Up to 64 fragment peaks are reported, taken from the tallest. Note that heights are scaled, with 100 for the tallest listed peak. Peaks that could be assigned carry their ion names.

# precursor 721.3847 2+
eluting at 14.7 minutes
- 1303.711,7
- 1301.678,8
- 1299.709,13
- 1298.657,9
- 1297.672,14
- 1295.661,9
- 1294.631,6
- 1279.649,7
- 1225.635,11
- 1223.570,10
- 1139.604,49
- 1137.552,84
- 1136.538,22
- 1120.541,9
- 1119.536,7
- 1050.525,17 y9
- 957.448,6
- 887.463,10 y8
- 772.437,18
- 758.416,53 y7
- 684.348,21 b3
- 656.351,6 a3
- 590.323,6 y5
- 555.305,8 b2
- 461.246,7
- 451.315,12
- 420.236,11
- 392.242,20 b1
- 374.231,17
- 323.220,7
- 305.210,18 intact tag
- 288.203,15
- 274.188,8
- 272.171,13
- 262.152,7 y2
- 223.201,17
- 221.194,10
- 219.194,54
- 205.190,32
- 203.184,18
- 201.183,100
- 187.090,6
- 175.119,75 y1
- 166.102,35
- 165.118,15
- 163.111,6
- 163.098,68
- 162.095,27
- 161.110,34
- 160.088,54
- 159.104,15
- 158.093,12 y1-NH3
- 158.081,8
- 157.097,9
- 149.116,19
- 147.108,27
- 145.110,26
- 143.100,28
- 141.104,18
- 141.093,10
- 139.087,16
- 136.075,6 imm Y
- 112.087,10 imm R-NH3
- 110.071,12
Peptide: (itraq8)-SYEPASIQSR
Confidence in the match: 0.99
Explained intensity: 20%
Bonds covered: 6 of 9
Observed mass: 1440.755 Da
Order not shown by the fragments: P4-A5, S6-Q8

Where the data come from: Origin (species): Acanthochromis polyacanthus. Sample conditions: material: whole brain; time: juvenile, 5 weeks old; extract: protein, tryptic peptides, SCX fractionated; mixed channels: control and elevated CO2 (short-term, long-term, inter-generational) for sensitive and tolerant parental phenotypes. Digestion was done with trypsin. Data acquired on Q Exactive HF.